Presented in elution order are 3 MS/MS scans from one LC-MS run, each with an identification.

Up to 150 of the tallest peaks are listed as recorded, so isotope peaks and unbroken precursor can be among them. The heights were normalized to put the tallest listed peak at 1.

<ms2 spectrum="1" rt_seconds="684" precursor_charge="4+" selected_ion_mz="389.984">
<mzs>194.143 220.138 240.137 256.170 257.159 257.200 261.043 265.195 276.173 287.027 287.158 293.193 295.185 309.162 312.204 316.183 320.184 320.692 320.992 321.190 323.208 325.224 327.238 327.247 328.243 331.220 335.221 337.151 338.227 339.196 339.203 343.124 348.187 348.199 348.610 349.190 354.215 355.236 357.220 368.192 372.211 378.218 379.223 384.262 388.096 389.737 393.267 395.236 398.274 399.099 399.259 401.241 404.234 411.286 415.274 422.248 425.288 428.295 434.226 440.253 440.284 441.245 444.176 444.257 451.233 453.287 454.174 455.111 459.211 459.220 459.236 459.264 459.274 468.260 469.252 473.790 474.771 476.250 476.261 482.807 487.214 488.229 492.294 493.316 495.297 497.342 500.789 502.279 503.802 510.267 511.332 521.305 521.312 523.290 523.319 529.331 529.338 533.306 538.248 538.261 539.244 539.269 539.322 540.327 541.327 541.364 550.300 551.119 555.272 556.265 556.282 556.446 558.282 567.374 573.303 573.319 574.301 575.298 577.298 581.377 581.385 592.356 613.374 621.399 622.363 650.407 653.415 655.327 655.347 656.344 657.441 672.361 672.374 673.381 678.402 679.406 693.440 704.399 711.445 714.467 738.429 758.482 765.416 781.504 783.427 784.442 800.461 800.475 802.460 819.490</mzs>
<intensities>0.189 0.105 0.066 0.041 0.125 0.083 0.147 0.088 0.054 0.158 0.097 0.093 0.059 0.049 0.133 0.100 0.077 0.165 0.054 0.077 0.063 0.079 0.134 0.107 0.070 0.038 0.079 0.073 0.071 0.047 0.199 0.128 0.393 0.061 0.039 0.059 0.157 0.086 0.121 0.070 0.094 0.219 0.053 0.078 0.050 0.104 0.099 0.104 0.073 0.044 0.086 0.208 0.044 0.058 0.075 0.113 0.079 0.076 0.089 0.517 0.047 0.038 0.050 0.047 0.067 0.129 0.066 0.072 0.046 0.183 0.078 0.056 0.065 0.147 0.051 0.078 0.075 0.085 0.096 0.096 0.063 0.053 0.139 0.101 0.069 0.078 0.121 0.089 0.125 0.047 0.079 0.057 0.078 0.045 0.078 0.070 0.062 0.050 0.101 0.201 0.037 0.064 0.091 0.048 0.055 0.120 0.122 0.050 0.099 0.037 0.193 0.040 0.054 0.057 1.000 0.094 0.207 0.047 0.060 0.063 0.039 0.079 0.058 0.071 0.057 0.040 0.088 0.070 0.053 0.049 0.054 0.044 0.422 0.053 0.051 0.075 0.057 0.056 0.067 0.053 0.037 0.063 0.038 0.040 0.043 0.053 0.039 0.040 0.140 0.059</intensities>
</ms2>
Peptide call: EVKTVTVKVPQKNS
Posterior probability: 0.90
Backbone bonds with an ion: 7 of 13; Order taken from the database: E1-K3, T4-V5, T6-V7, K12-S14
Annotated peaks: y5(2+) at 287.158; b6-H2O(2+) at 320.692; b6-H2O(2+) iso1 at 321.190; internal-KVP at 325.224; b3-H2O at 339.203; y3 at 348.187; y3 iso1 at 349.190; internal-PQK at 354.215; b3 at 357.220; internal-TVTV at 401.241; b4-H2O at 440.253; b4-NH3 at 441.245; internal-KVPQ at 453.287; y4-NH3 at 459.220; internal-PQKN at 468.260; y4 at 476.250; y9(2+) at 500.789; b5-H2O at 539.322; b5-H2O iso1 at 540.327; b10(2+) at 541.327; y5-NH3 at 556.282; y5 at 573.303; y5 iso1 at 574.301; y6-NH3 at 655.347; y6 at 672.374; y6 iso1 at 673.381; y7-NH3 at 783.427; y7 at 800.475

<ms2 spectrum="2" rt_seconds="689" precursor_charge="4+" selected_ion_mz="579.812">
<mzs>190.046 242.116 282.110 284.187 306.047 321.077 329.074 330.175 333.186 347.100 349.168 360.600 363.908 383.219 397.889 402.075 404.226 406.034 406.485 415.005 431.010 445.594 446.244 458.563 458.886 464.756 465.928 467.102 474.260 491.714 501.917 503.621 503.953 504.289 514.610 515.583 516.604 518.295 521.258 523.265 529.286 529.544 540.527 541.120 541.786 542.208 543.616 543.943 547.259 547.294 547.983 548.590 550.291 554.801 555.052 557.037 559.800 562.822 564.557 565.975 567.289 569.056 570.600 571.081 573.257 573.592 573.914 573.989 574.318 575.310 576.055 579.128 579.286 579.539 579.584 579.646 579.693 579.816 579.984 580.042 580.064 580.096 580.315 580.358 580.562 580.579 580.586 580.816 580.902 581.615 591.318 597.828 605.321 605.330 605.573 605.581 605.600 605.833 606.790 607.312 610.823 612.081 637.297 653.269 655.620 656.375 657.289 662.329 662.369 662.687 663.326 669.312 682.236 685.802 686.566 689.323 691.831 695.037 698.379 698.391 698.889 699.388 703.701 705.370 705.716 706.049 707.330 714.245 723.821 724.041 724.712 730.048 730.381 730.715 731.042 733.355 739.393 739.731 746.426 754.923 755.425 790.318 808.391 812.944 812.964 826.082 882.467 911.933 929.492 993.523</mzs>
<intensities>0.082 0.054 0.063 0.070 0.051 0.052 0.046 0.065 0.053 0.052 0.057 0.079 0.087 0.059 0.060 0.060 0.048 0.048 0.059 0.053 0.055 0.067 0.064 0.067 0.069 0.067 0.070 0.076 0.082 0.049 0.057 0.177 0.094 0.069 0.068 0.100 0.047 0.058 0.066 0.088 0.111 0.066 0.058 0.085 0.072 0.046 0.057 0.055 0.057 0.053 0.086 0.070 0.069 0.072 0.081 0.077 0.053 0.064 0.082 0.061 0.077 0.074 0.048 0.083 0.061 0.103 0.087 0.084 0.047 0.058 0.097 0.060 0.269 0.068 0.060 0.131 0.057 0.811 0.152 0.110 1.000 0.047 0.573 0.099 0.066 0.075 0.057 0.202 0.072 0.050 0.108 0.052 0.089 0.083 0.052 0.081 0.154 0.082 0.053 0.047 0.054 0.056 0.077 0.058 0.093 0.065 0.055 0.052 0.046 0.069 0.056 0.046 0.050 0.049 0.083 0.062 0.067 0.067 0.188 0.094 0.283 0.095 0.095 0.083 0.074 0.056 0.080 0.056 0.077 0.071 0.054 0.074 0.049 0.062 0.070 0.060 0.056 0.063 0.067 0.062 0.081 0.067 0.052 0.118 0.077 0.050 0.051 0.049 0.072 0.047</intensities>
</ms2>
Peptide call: TTKQSFDLSVKAQYKKNSDK
Posterior probability: 0.90
Backbone bonds with an ion: 10 of 19; Order taken from the database: S5-D7, S9-V10, K11-Q13, Y14-K15, K16-N17, S18-D19
Annotated peaks: y3 at 349.168; y12(3+) at 465.928; y13(3+) at 503.621; y13(3+) iso1 at 503.953; y13(3+) iso2 at 504.289; y18(4+) at 529.286; precursor-H2O(4+) at 575.310; y5 at 591.318; y10(2+) at 605.330; y17(3+) at 662.687; y12(2+) at 698.379; y18(3+) at 705.370; b19(3+) at 724.041; y13-NH3(2+) at 746.426; y13(2+) at 754.923; y13(2+) iso1 at 755.425; b7 at 808.391; y7 at 882.467; y16(2+) at 929.492; y17(2+) at 993.523

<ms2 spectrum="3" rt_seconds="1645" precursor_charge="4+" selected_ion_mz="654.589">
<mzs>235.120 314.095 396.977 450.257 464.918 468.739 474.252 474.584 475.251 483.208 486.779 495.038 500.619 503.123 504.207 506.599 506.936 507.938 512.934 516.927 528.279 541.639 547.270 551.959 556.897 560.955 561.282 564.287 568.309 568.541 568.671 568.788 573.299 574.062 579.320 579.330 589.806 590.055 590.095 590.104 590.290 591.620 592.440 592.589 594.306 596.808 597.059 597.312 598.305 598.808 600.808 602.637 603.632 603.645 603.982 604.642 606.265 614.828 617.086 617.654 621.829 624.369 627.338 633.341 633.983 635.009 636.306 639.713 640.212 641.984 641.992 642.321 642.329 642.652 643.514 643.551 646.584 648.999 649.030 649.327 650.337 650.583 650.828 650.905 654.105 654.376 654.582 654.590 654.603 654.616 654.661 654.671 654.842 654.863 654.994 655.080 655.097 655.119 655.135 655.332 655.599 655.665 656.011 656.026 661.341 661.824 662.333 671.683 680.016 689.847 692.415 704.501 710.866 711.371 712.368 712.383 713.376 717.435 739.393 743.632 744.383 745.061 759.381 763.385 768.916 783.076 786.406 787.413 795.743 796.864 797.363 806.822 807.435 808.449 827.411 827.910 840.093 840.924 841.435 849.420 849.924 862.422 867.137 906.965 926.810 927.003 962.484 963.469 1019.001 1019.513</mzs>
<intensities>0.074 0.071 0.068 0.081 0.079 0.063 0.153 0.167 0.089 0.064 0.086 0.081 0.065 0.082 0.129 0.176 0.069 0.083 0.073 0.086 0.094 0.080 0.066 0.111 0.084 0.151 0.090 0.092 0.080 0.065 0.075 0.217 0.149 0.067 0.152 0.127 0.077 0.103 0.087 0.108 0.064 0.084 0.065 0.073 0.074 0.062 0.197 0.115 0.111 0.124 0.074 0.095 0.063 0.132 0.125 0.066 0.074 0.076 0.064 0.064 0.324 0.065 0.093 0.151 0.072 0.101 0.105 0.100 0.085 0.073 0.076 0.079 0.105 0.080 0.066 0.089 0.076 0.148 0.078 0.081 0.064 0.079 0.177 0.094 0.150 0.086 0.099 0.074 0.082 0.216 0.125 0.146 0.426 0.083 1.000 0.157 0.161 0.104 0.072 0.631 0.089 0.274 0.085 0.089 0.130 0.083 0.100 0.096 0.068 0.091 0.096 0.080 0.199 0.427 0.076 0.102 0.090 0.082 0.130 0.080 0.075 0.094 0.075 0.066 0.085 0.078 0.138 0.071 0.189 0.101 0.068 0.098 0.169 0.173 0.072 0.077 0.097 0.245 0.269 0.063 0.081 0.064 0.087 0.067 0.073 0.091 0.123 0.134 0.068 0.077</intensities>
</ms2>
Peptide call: PEASSPRRTPQNVPYQDLPHLVN
Posterior probability: 0.90
Backbone bonds with an ion: 9 of 22; Order taken from the database: E2-S4, S5-N12, P19-N23
Annotated peaks: b13(3+) at 474.252; b13(3+) iso1 at 474.584; internal-PYQD at 504.207; b14(3+) at 506.599; b14(3+) iso1 at 506.936; b15(3+) at 560.955; y5 at 579.320; y10-NH3(2+) at 589.806; y10(2+) at 598.305; y10(2+) iso1 at 598.808; b16(3+) at 603.645; b16(3+) iso1 at 603.982; b17(3+) at 641.984; b17(3+) iso1 at 642.321; b17(3+) iso2 at 642.652; precursor(4+) at 654.590; b12(2+) at 661.341; y6 at 692.415; b13(2+) at 710.866; y19(3+) at 744.383; b14(2+) at 759.381; y7 at 807.435; y22(3+) at 840.093; b15(2+) at 840.924; b17(2+) at 962.484; b18(2+) at 1019.001

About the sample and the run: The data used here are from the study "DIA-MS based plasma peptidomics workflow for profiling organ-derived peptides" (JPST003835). Sample source (organism): Mus musculus. Sample conditions: material: liver; extract: endogenous peptide extract. Peptides analyzed as is, no protease digest. Which instrument? timsTOF HT.